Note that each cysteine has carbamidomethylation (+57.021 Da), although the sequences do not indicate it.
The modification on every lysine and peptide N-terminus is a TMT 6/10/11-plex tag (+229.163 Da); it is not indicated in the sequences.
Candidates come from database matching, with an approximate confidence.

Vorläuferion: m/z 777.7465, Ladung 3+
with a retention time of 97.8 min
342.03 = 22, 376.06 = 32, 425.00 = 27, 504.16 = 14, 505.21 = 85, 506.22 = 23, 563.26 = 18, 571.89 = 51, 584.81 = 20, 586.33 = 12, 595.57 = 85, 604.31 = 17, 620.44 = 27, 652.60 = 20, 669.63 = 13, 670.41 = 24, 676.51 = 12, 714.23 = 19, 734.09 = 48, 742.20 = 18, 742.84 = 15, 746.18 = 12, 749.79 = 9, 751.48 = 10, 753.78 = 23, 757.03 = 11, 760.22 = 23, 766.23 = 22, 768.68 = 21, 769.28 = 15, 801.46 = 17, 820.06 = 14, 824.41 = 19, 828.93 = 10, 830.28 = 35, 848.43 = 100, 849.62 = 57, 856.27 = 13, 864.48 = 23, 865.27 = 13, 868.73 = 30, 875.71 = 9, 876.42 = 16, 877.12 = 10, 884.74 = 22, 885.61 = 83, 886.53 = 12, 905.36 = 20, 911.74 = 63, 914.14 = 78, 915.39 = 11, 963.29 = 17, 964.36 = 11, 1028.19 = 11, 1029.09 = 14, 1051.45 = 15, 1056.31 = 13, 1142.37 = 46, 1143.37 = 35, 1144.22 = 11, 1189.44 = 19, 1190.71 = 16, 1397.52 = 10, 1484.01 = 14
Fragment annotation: 376.06 = y1; 505.21 = y2; 506.22 = y2 isotope; 571.89 = b9^2; 586.33 = y8-H2O^2 or y3-H2O; 595.57 = y8^2; 604.31 = y3; 620.44 = b10^2; 652.60 = y9^2; 714.23 = b5; 742.20 = b12^2; 751.48 = y4; 766.23 = y11^2; 848.43 = y5; 849.62 = y5 isotope; 864.48 = b14^2; 914.14 = b15^2 or b7; 963.29 = y6; 964.36 = y6 isotope; 1028.19 = b8; 1142.37 = b9; 1143.37 = b9 isotope; 1189.44 = y8
First choice: GVNVDSLNNPEDPFVEK (0.99)
Precursor mass error: +0.7 ppm | Backbone bonds with an ion: 11 of 16 | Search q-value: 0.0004 | Observed mass: 2330.218 Da | Termini: one end was not made by the enzyme | Order not fixed by the main ion series: G1-D5, L7-N8

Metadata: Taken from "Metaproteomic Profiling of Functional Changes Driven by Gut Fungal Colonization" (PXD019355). The sample originates from Mus musculus. Proteolytic enzyme: trypsin. MS instrument: Orbitrap Fusion Lumos | fragmentation: CID. MS2 resolution: low (0.5 m/z tolerance).